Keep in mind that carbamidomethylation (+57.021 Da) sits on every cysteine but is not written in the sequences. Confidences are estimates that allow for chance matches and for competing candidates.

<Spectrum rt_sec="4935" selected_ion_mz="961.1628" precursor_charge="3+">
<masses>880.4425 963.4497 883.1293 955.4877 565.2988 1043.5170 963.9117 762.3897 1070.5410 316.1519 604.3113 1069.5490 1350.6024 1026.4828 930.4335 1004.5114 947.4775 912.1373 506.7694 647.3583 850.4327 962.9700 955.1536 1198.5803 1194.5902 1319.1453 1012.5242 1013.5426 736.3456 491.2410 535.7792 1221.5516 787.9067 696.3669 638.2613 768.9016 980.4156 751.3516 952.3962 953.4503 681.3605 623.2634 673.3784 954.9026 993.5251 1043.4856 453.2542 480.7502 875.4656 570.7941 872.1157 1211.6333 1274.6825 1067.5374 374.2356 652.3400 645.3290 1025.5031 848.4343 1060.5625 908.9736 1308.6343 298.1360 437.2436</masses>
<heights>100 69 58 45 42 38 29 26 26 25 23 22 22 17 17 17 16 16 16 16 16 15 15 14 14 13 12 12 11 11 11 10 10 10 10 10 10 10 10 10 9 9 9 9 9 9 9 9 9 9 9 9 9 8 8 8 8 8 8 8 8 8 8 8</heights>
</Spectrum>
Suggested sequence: FSPQNHELIQLTQYLGHIDCLQVK [high, 99%]
Monoisotopic mass: 2880.4592 Da | Precursor mass error: +2.5 ppm | Explained intensity: 30%
Marked peaks: y3 +QVK = 374.2356, y5 +CL = 647.3583, y6 +D = 762.3897, y7 +I = 875.4656, y8 +H = 1012.5242, y8^2 = 506.7694, y9 +G = 1069.5490, y13^2 = 787.9067, y20^2 = 1211.6333, y22^3 +PQ = 883.1293, y23^3 +S = 912.1373, b8 = 953.4503, b10 +IQ = 1194.5902, b13^2 +LTQ = 768.9016, b14^2 +Y = 850.4327, b18^2 = 1060.5625, b11-H2O^2 = 645.3290, p-H2O^3 = 955.1536, p-NH3^3 = 955.4877

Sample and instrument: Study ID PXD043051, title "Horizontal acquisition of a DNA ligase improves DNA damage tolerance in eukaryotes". The sample originates from Adineta vaga. Experimental condition: material: whole animal soluble protein extract. Peptides were generated by digestion with trypsin. Which instrument? timsTOF Pro.